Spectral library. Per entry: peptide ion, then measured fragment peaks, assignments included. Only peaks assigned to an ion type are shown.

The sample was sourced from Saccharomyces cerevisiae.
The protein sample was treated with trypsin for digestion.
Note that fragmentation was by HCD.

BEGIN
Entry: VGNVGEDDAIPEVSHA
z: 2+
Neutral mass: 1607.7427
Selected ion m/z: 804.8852
m/z	Rel. Int.	label
110.072	0.034	imm. H
129.103	0.054	a2
157.098	0.050	b2
172.073	0.030	int(GN)
186.125	0.083	int(NV-CO)
214.120	0.040	int(NV)
225.100	0.033	int(SH)
227.105	0.023	int(PE)
227.116	0.104	y2
243.148	0.028	a3
271.143	0.438	b3
302.101	0.017	int(GED)
314.149	0.153	y3
326.174	0.032	int(PEV)
328.165	0.036	int(GNVG)
342.217	0.205	a4
370.213	0.088	b4
410.208	0.030	b5-NH3
413.216	0.080	y4
427.234	0.017	b5
539.252	0.038	b6-NH3
550.267	0.080	int(PEVSH)
621.304	0.058	y6-H2O
639.316	1.000	y6
654.278	0.017	b7-NH3
671.304	0.017	b7
752.401	0.095	y7
823.439	0.062	y8
839.357	0.018	b9-H2O
840.346	0.047	b9-NH3
857.371	0.028	b9
938.464	0.064	y9
953.432	0.038	b10-NH3
970.455	0.026	b10
1053.493	0.112	y10
1164.524	0.017	y11-H2O
1182.535	0.057	y11
1221.545	0.038	y12-H2O
1239.559	0.376	y12
1338.630	0.034	y13
END
Match confidence: confident

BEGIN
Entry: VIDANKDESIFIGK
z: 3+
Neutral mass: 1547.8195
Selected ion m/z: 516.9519
m/z	Rel. Int.	label
120.082	0.755	imm. F
129.103	1.000	y1-H2O
130.087	0.217	y1-NH3
147.114	0.497	y1
185.166	0.956	a2
186.125	0.135	y2-H2O
204.136	0.460	y2
213.161	0.206	b2
317.222	0.186	y3
464.291	0.173	y4
611.331	0.128	y11++
660.330	0.131	y12-NH3++
668.847	0.471	y12++
725.389	0.209	y13++
908.480	0.187	y8
END
Match confidence: confident

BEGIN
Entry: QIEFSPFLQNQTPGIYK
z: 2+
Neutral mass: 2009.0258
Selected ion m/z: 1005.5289
m/z	Rel. Int.	label
120.082	0.721	imm. F
129.103	0.380	y1-H2O
136.077	0.458	imm. Y
147.114	0.261	y1
214.157	0.747	a2
224.141	0.321	b2-H2O
242.153	0.333	b2
353.186	0.217	b3-H2O
364.154	0.499	int(EFS)
371.197	0.259	b3
577.341	1.000	y5
587.288	0.304	b5-H2O
605.295	0.274	b5
678.388	0.288	y6
920.498	0.304	y8
941.477	0.887	y16++
996.532	0.380	parent-H2O++
1405.757	0.901	y12
1492.786	0.340	y13
END
Match confidence: confident

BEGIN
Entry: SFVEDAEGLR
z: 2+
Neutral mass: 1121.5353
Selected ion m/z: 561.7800
m/z	Rel. Int.	label
84.046	0.015	imm. E-H2O
86.098	0.070	imm. L/I
102.056	0.019	imm. E
120.083	0.113	imm. F
175.122	0.060	y1
187.075	0.018	int(DA)
201.127	0.083	int(VE-CO)
207.117	1.000	a2
219.153	0.046	int(FV-CO)
229.122	0.083	int(VE)
235.112	0.537	b2
247.148	0.019	int(FV)
316.120	0.011	int(EDA)
328.204	0.014	y3-NH3
334.183	0.067	b3
344.152	0.028	int(VED)
345.231	0.107	y3
444.733	0.016	y8++
474.276	0.067	y4
545.315	0.206	y5
660.343	0.332	y6
771.377	0.056	y7-H2O
789.388	0.592	y7
888.457	0.515	y8
END
Match confidence: confident